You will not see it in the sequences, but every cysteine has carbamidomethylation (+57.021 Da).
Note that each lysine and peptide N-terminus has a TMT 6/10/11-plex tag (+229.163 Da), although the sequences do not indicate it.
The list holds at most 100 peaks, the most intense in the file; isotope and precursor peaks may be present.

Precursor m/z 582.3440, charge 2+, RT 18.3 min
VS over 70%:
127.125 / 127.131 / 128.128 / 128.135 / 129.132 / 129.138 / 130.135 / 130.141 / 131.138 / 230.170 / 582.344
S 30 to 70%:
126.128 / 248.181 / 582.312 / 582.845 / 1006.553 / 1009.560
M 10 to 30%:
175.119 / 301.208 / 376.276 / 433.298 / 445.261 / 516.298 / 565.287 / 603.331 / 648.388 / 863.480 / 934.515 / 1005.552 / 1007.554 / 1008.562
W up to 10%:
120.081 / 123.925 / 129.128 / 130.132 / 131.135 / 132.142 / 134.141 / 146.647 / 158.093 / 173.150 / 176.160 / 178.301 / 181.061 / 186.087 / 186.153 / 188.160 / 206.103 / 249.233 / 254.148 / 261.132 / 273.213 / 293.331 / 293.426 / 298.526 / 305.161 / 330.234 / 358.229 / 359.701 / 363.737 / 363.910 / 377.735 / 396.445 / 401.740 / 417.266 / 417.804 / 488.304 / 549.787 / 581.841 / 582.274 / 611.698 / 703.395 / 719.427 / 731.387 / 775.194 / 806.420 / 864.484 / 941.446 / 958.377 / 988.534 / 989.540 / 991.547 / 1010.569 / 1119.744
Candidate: AGSASQGK, 99%
Error: +1.9 ppm
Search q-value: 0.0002
Organism: Mus musculus
Measured neutral mass: 1162.673 Da
Order not fixed by the main ion series: none
Peak labels:
376.276,y(1)
433.298,y(2)
648.388,y(4)
719.427,y(5)
863.480,y(7)
301.208,b(1)
358.229,b(2)
445.261,b(3)
516.298,b(4)
603.331,b(5)
731.387,b(6)
273.213,a(1)
330.234,a(2)
417.266,a(3)
488.304,a(4)
703.395,a(6)
582.344,p²⁺
230.170,tag ion
126.128,reporter ion
127.125,reporter ion
127.131,reporter ion
128.128,reporter ion
128.135,reporter ion
129.128,reporter ion
129.132,reporter ion
129.138,reporter ion
130.132,reporter ion
130.135,reporter ion
130.141,reporter ion
131.135,reporter ion
131.138,reporter ion
132.142,reporter ion M+1
582.845,p²⁺ M+1
864.484,y(7) M+1

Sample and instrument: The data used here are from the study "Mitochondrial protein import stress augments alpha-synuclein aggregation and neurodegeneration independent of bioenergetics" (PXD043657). The material is from Mus musculus. Mouse model of Parkinson disease expressing A53T alpha-synuclein was compared with the same model carrying a mild mitochondrial protein import clogger (Ant1 mutant). Detergent-insoluble fractions of spinal cord were analysed by TMT proteomics to find co-aggregating mitochondrial proteins. Conditions of this sample: material: spinal cord, Triton X-100 insoluble fraction; extract: 0.5% Triton X-100 insoluble fraction. Proteins were proteolysed with trypsin. Instrument of acquisition: Orbitrap Fusion Lumos.